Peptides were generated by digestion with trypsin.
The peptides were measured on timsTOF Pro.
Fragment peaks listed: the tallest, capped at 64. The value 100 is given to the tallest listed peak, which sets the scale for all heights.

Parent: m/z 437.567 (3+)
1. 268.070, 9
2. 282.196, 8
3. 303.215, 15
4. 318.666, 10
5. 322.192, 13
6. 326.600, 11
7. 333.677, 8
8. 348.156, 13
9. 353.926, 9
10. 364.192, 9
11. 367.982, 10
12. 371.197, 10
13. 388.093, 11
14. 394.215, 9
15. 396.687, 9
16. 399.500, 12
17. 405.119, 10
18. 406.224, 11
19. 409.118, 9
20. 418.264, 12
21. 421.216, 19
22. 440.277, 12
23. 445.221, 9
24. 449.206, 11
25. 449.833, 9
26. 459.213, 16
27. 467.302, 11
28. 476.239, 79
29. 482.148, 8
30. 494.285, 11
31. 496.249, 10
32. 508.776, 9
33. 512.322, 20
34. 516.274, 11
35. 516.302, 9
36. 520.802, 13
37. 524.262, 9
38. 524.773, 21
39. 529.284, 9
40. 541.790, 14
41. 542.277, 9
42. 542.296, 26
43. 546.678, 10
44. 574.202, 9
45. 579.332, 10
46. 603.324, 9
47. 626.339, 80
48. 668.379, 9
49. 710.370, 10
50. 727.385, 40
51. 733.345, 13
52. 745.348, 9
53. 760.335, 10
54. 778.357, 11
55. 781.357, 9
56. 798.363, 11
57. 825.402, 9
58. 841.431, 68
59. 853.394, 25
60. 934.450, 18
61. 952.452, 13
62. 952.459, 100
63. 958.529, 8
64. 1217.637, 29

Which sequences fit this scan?
DLLQNTDAHKR, probability 99%

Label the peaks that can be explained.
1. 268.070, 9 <unassigned>
2. 282.196, 8 <unassigned>
3. 303.215, 15 <y2>
4. 318.666, 10 <unassigned>
5. 322.192, 13 <unassigned>
6. 326.600, 11 <unassigned>
7. 333.677, 8 <unassigned>
8. 348.156, 13 <unassigned>
9. 353.926, 9 <unassigned>
10. 364.192, 9 <y6++>
11. 367.982, 10 <unassigned>
12. 371.197, 10 <unassigned>
13. 388.093, 11 <unassigned>
14. 394.215, 9 <unassigned>
15. 396.687, 9 <unassigned>
16. 399.500, 12 <unassigned>
17. 405.119, 10 <unassigned>
18. 406.224, 11 <unassigned>
19. 409.118, 9 <unassigned>
20. 418.264, 12 <unassigned>
21. 421.216, 19 <y7++>
22. 440.277, 12 <y3>
23. 445.221, 9 <unassigned>
24. 449.206, 11 <unassigned>
25. 449.833, 9 <unassigned>
26. 459.213, 16 <unassigned>
27. 467.302, 11 <unassigned>
28. 476.239, 79 <y8-H2O++>
29. 482.148, 8 <unassigned>
30. 494.285, 11 <y4-NH3>
31. 496.249, 10 <unassigned>
32. 508.776, 9 <unassigned>
33. 512.322, 20 <unassigned>
34. 516.274, 11 <unassigned>
35. 516.302, 9 <unassigned>
36. 520.802, 13 <unassigned>
37. 524.262, 9 <unassigned>
38. 524.773, 21 <unassigned>
39. 529.284, 9 <unassigned>
40. 541.790, 14 <y9++>
41. 542.277, 9 <unassigned>
42. 542.296, 26 <unassigned>
43. 546.678, 10 <unassigned>
44. 574.202, 9 <unassigned>
45. 579.332, 10 <unassigned>
46. 603.324, 9 <unassigned>
47. 626.339, 80 <y5>
48. 668.379, 9 <unassigned>
49. 710.370, 10 <unassigned>
50. 727.385, 40 <y6>
51. 733.345, 13 <unassigned>
52. 745.348, 9 <unassigned>
53. 760.335, 10 <unassigned>
54. 778.357, 11 <unassigned>
55. 781.357, 9 <unassigned>
56. 798.363, 11 <unassigned>
57. 825.402, 9 <unassigned>
58. 841.431, 68 <y7>
59. 853.394, 25 <unassigned>
60. 934.450, 18 <unassigned>
61. 952.452, 13 <unassigned>
62. 952.459, 100 <y8-NH3>
63. 958.529, 8 <unassigned>
64. 1217.637, 29 <unassigned>

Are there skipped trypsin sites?
1, after K10.

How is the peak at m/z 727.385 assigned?
m/z 727.385 = y6; the last 6 residues (TDAHKR), charge 1+.

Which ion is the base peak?
The peak at m/z 952.459 is the ion y8-NH3, which here means the last 8 residues (QNTDAHKR), charge 1+ after loss of ammonia.